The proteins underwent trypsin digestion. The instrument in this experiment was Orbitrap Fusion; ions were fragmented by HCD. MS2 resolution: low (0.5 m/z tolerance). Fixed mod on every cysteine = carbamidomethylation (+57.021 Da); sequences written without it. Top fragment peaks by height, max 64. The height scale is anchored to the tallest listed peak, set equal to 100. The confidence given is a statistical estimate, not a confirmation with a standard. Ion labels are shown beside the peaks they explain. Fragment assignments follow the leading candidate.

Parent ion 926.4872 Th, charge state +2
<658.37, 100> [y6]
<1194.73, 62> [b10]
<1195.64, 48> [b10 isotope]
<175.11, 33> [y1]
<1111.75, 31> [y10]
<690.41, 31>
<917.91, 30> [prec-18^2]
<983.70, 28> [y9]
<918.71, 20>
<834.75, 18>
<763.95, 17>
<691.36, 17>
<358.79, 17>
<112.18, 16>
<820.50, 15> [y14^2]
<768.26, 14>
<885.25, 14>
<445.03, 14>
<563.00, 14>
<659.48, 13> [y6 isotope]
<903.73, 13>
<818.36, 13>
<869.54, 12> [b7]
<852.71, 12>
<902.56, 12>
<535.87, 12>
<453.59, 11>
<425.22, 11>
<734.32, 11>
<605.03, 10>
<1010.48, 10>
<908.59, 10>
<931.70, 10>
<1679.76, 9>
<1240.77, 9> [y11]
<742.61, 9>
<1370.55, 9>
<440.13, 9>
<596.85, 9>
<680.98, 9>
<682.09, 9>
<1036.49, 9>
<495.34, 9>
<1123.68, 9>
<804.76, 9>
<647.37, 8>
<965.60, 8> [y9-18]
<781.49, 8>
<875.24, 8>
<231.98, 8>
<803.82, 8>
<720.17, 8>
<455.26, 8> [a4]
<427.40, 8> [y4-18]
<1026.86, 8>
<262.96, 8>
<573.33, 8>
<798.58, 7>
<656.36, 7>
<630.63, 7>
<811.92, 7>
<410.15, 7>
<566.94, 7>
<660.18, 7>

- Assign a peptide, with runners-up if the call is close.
  IVNREEQPLDVNQAAR
Confidence: firm
Could also be: none

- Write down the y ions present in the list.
  y1, y6, y9, y10, y11 and y14.

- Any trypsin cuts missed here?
  No cut occurred after R4, so the count is 1.